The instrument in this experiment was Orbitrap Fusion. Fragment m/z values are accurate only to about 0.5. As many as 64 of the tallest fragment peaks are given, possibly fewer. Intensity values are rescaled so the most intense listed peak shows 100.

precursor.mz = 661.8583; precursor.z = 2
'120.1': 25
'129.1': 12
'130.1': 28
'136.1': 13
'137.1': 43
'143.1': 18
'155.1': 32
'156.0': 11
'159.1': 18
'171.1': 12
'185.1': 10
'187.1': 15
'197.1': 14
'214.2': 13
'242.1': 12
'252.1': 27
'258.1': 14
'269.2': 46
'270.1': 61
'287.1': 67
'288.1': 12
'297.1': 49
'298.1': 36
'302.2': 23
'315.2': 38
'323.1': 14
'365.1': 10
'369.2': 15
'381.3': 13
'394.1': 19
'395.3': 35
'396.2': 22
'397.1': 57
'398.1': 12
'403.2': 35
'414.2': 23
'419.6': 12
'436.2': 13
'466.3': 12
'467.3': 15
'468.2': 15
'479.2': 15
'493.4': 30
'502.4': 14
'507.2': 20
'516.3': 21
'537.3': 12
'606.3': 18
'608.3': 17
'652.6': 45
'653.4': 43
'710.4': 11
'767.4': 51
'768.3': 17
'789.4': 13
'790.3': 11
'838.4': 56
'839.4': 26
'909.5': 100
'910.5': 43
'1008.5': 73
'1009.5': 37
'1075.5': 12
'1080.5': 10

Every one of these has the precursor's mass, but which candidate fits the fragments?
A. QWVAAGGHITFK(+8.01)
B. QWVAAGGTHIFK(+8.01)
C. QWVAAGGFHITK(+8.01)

Result: A, QWVAAGGHITFK(+8.01). Matched b and y fragment ions: 13 for A, 11 for B and 11 for C.

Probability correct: 99%
Peak annotations:
909.5: y9
1008.5: y10
287.1: a2
397.1: b3-NH3
838.4: y8
767.4: y7
297.1: b2-H2O
652.6: p-H2O++
910.5: y9 isotope
137.1: y1-H2O
315.2: b2
1009.5: y10 isotope
403.2: y3
155.1: y1
839.4: y8 isotope
120.1: F immonium
302.2: y2
414.2: b3
516.3: y4
159.1: W immonium
768.3: y7 isotope
467.3: b4-H2O
789.4: b8-H2O
398.1: b3-NH3 isotope
710.4: y6